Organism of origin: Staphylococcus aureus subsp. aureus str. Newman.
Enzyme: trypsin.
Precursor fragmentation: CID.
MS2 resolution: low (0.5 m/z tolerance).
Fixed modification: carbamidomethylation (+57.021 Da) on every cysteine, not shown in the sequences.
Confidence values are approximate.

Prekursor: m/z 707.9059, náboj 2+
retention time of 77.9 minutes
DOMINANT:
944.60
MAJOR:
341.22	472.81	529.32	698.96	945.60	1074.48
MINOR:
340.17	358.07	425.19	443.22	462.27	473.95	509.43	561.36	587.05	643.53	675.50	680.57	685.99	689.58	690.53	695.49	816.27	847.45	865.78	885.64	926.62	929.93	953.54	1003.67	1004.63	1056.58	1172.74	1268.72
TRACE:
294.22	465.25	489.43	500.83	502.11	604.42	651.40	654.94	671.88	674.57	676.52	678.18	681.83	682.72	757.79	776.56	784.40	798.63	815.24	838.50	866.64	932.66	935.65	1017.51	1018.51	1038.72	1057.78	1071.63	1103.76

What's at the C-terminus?
Lysine, K.

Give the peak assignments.
m/z 294.22: y2
m/z 462.27: y4
m/z 561.36: y5
m/z 689.58: y6
m/z 776.56: y7
m/z 847.45: y8
m/z 944.60: y9
m/z 472.81: y9^2
m/z 529.32: y10^2
m/z 1172.74: y11
m/z 587.05: y11^2
m/z 643.53: y12^2
m/z 358.07: b3
m/z 953.54: b9
m/z 926.62: y9-H2O
m/z 340.17: b3-H2O
m/z 443.22: a4
m/z 698.96: parent-H2O^2
m/z 945.60: y9 iso1

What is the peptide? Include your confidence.
EIDIPASKVPAFK (fairly high, 90%)

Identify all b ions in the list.
b3 and b9.

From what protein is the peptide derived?
DNA-binding protein HU (hup, Q99U17), residues 68 to 80.

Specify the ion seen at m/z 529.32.
The ion at m/z 529.32 is y10^2, corresponding to the last 10 residues (IPASKVPAFK), charge 2+.

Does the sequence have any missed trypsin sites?
The missed-cleavage count is 1, with no cut after K8.